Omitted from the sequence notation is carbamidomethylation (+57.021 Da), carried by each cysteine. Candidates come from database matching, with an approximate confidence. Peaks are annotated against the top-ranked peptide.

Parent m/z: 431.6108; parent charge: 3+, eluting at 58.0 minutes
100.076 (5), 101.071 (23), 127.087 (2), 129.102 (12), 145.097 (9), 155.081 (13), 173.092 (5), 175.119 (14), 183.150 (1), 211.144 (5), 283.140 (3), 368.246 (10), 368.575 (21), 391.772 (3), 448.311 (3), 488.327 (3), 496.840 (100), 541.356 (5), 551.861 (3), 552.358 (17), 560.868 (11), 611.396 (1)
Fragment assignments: immonium Q at 101.071, a2 at 145.097, b2-H2O at 155.081, b2 at 173.092, y1 at 175.119, internal PL-CO at 183.150, internal PL at 211.144, b3-H2O at 283.140, y6++ at 391.772, y7++ at 448.311, y8-NH3++ at 488.327, y8++ at 496.840, y4 at 541.356, y9-NH3++ at 552.358, y9++ at 560.868, y10++ at 611.396
Call: ATQPLLKPIRR
Posterior probability: 50%
Other contenders: ATQPLLKPLRR (confidence 50%)
The sequence fits with Ile and with Leu.

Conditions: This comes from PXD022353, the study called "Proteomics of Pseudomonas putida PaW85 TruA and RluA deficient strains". The sample analysed here came from Pseudomonas putida KT2440. The sample: strain: PaW85 (KT2440 isogenic); material: whole cells; genotype: wild type; medium: M9 glucose + casamino acids; time: mid-log phase. Peptides were generated by digestion with trypsin. The mass spectrometer was LTQ Orbitrap XL.